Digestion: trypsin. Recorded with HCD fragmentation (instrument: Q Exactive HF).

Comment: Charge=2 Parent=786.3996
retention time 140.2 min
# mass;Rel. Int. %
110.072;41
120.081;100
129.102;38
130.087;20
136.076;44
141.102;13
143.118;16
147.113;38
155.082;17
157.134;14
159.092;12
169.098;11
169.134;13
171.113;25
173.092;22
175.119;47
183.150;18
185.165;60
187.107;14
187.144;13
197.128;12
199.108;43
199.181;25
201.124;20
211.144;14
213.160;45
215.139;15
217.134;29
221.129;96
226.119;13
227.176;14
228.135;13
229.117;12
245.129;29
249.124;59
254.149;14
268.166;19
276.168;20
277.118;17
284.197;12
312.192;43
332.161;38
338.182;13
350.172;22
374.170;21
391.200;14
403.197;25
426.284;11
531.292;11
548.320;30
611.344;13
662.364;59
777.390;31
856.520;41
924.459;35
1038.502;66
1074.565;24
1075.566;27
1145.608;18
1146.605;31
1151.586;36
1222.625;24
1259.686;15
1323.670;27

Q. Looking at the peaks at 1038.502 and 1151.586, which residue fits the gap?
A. The peaks are 113.084 apart, matching leucine or isoleucine (L/I) with residue mass 113.084.

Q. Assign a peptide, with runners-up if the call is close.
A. TFTALNFDNPIYR
Match probability: 0.99

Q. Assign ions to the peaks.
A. 175.12 y1 +R, 338.18 y2 +Y, 548.32 y4 +PI, 662.36 y5 +N, 777.39 y6 +D, 924.46 y7 +F, 1038.50 y8 +N, 1151.59 y9 +L, 1222.63 y10 +A, 1323.67 y11 +T, 249.12 b2 +TF, 350.17 b3 +T, 531.29 y4-NH3, 332.16 b3-H2O, 403.20 b4-H2O, 221.13 a2, 155.08 internal TA-H2O, 173.09 internal TA, 183.15 internal PI-CO, 211.14 internal PI, 228.14 internal LN, 120.08 imm. F, 136.08 imm. Y

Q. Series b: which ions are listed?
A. b2 and b3.